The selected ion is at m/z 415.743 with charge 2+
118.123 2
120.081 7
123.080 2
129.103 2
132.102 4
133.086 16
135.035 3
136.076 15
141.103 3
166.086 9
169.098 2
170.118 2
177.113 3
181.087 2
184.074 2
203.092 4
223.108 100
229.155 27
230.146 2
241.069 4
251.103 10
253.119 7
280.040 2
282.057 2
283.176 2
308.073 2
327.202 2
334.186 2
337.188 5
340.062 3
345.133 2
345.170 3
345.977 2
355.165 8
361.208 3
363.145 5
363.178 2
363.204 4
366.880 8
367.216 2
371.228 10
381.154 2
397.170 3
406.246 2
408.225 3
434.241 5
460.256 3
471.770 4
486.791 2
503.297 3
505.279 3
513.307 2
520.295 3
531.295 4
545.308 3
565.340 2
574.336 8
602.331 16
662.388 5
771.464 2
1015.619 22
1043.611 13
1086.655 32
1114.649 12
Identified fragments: 229.155 y2 | 602.331 b7 | 574.336 a7 | 662.388 y7 | 337.188 b4 | 434.241 b5 | 531.295 b6 | 132.102 y1 | 141.103 a2 | 503.297 a6 | 565.340 y6 | 406.246 a5 | 169.098 b2
Proposed sequence: PAPAPPAPI
How sure: 50%
Lower-ranked matches: APPPPAAPL (prob. 40%)
Precursor neutral mass: 829.471 Da

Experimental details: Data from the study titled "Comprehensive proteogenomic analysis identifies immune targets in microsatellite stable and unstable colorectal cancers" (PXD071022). Organism(s): Homo sapiens. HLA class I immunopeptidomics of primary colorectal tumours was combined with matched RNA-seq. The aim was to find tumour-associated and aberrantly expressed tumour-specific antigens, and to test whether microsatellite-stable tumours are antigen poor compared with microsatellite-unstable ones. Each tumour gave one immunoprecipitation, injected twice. No protease was used to prepare these peptides. The instrument in this experiment was Orbitrap Ascend.